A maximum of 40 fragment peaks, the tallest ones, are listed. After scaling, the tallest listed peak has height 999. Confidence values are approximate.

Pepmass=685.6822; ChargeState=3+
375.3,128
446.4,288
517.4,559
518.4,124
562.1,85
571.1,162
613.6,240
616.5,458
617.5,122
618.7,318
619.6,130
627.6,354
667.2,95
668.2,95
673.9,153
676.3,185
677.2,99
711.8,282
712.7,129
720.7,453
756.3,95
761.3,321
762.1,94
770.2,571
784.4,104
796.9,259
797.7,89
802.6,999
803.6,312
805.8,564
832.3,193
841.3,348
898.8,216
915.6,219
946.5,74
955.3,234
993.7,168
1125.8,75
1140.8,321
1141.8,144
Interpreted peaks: 375.3 -> y3+, 446.4 -> y4+, 517.4 -> y5+, 518.4 -> y5+ M+1, 562.1 -> b9-H2O++, 571.1 -> b9++, 616.5 -> y6+, 617.5 -> y6+ M+1, 618.7 -> b10-H2O++, 627.6 -> b10++, 711.8 -> y13++ or b12-H2O++, 720.7 -> b12++, 761.3 -> b13-H2O++, 770.2 -> b13++, 802.6 -> y8+, 803.6 -> y8+ M+1, 805.8 -> b14++, 841.3 -> b15++, 898.8 -> b16++, 915.6 -> y9+, 955.3 -> b17++ or y17-H2O++, 993.7 -> b8+, 1140.8 -> b9+, 1141.8 -> b9+ M+1
Possible peptides: {"KDYLNTEEFIDAVAADLK": "99%"}
Modifications: none
Elemental formula: C92H143N21O32
Calculated mass: 2054.0208 Da
Precursor mass error: +1.9 ppm
Backbone bonds with an ion: 8 of 17

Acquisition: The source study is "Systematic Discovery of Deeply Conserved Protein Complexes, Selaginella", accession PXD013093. This one is from Selaginella moellendorffii. Sample details: run type: fraction series; material: green tissue; extract: native protein extract, size exclusion chromatography; fraction: SEC fraction 23. Proteolytic enzyme: trypsin. The instrument used was Orbitrap Fusion Lumos. Low-resolution MS/MS; allow 0.5 m/z on fragment masses.